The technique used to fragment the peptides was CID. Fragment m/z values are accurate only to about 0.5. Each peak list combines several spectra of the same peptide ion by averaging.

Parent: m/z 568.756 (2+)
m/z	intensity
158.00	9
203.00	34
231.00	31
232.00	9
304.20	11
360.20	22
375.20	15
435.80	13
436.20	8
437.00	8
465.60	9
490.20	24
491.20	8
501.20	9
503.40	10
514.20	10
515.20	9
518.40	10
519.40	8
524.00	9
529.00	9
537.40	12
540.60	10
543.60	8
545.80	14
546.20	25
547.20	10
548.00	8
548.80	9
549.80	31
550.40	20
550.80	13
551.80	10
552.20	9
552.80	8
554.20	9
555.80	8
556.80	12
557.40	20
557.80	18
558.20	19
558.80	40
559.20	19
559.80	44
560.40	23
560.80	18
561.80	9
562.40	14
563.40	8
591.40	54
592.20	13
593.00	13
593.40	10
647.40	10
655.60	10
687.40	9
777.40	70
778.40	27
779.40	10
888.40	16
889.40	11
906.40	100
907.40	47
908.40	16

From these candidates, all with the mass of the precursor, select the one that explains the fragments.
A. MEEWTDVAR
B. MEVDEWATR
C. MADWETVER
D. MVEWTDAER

Option D.

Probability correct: 0.99
Explained peaks: 304.20 = y2 +ER, 375.20 = y3 +A, 490.20 = y4 +D, 591.40 = y5 +T, 777.40 = y6 +W, 906.40 = y7 +E, 503.40 = y8++ +V, 231.00 = b2 +MV, 360.20 = b3 +E, 546.20 = b4 +W, 647.40 = b5 +T, 888.40 = y7-H2O, 203.00 = a2, 559.80 = p-H2O++, 491.20 = y4 13C, 547.20 = b4 13C, 778.40 = y6 13C, 907.40 = y7 13C